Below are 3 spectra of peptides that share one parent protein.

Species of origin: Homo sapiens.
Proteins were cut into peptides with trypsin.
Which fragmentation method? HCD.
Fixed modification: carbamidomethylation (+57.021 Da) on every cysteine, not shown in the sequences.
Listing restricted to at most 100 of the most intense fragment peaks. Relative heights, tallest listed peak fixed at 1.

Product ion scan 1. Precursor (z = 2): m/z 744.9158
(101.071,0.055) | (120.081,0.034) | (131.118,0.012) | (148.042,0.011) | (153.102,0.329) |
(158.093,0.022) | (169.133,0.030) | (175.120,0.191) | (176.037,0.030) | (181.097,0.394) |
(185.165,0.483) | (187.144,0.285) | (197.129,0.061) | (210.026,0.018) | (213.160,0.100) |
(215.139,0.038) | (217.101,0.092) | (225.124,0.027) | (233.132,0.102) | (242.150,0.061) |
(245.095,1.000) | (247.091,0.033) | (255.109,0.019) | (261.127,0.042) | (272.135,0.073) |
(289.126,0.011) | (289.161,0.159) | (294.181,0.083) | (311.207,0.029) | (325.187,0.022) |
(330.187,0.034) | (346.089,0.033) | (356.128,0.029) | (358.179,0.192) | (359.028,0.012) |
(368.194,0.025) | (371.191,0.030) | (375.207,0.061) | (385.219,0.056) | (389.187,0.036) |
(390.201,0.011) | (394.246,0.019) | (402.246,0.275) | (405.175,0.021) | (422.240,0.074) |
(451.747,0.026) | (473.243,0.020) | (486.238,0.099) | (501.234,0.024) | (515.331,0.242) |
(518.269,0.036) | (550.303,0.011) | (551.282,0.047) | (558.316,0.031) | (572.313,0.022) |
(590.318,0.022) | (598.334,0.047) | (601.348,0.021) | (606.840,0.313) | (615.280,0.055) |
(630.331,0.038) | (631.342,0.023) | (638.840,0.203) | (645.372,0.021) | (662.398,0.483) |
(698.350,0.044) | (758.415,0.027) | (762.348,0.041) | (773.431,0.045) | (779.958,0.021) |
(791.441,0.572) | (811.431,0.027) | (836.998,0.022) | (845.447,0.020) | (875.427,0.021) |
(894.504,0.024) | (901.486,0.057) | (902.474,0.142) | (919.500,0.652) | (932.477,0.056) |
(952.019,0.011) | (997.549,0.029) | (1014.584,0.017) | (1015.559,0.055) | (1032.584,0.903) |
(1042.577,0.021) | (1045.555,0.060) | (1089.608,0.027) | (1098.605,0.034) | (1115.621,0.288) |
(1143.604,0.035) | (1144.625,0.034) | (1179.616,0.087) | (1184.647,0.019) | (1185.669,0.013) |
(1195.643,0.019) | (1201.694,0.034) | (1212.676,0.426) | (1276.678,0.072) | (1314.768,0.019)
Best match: VIPM[+15.9949]LQEFIINR (firm)
Annotation: 101.071 imm. Q; 120.081 imm. F; 158.093 y(1)-NH3; 175.120 y(1); 185.165 a(2); 213.160 b(2); 217.101 int PM[+15.9949]-CO; 233.132 int M[+15.9949]L-CO; 242.150 int LQ; 245.095 int PM[+15.9949]; 261.127 int M[+15.9949]L; 272.135 y(2)-NH3; 289.161 y(2); 358.179 int IPM[+15.9949]; 371.191 int LQE; 385.219 y(3)-NH3; 389.187 int M[+15.9949]LQ; 390.201 int EFI; 402.246 y(3); 405.175 int QEF; 486.238 int PM[+15.9949]LQ; 515.331 y(4); 558.316 y(9)-CH4SO^2; 590.318 y(9)^2; 606.840 y(10)-CH4SO^2; 615.280 int PM[+15.9949]LQE; 630.331 y(10)-NH3^2; 638.840 y(10)^2; 645.372 y(5)-NH3; 662.398 y(5); 762.348 int PM[+15.9949]LQEF; 773.431 y(6)-H2O; 791.441 y(6); 901.486 y(7)-H2O; 902.474 y(7)-NH3; 919.500 y(7); 1015.559 y(8)-NH3; 1032.584 y(8); 1115.621 y(9)-CH4SO; 1179.616 y(9); 1212.676 y(10)-CH4SO; 1276.678 y(10)

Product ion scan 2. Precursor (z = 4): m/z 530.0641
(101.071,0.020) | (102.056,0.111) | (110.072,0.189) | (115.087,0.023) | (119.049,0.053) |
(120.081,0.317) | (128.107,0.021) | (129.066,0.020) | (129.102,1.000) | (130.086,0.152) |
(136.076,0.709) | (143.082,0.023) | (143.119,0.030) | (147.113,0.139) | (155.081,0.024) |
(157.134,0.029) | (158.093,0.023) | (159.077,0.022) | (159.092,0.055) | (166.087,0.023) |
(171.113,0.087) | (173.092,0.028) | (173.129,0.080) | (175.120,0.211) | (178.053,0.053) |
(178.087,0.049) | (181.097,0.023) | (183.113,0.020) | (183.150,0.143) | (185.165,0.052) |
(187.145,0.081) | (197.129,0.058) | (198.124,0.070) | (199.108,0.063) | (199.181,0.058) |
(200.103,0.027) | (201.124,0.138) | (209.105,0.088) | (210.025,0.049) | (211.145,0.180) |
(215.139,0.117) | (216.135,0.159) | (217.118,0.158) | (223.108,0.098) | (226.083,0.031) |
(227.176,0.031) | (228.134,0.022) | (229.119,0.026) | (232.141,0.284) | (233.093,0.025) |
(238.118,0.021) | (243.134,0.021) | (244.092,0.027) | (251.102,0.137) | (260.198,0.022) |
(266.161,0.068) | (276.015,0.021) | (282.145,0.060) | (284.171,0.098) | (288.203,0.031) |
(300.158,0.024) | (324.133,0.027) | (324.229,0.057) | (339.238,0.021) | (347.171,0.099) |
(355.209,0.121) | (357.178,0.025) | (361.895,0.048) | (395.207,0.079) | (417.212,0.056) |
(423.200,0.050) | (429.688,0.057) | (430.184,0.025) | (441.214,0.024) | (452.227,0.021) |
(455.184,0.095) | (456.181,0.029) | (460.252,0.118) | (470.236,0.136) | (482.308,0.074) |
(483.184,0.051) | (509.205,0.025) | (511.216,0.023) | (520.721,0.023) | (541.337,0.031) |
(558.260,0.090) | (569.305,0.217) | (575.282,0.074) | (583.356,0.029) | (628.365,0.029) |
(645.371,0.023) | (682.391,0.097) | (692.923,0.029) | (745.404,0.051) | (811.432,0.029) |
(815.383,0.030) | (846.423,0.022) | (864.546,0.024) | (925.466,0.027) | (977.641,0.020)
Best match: SKPTTLKPIILNEIVDAHK (firm)
Annotation: 102.056 imm. E; 110.072 imm. H; 129.102 y(1)-H2O; 130.086 y(1)-NH3; 147.113 y(1); 198.124 b(2)-H2O; 199.108 b(2)-NH3; 216.135 b(2); 228.134 y(6)^3; 266.161 y(2)-H2O; 284.171 y(2); 355.209 y(3); 452.227 y(4)-H2O; 470.236 y(4); 569.305 y(5); 628.365 b(6); 682.391 y(6); 811.432 y(7); 925.466 y(8)

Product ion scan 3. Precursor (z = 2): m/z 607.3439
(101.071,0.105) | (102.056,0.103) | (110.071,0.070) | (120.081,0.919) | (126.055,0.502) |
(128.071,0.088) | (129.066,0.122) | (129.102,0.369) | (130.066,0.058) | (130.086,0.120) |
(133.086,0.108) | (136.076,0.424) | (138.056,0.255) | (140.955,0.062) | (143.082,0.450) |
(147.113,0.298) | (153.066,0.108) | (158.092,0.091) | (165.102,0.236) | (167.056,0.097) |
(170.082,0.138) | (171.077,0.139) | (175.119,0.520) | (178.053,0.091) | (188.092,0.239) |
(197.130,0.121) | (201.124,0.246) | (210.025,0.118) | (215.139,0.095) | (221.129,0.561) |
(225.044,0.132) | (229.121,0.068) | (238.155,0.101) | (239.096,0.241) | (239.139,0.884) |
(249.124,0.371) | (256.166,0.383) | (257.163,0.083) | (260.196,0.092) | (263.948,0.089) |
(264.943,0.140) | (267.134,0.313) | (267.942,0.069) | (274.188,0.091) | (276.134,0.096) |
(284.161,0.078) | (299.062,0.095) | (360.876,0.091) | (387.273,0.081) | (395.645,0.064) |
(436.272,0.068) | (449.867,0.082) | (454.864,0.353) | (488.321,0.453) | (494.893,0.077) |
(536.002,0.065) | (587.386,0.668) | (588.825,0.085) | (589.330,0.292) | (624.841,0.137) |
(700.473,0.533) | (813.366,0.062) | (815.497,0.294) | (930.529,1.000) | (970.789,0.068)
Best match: [+42.0106]-QIDDIVTLVR (firm)
Annotation: 101.071 imm. Q; 143.082 a(1); 158.092 y(1)-NH3; 171.077 b(1); 175.119 y(1); 256.166 a(2); 257.163 y(2)-NH3; 267.134 b(2)-NH3; 274.188 y(2); 284.161 b(2); 387.273 y(3); 488.321 y(4); 587.386 y(5); 700.473 y(6); 815.497 y(7); 930.529 y(8)

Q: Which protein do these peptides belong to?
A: Dynein axonemal heavy chain 7 (DNAH7, Q8WXX0).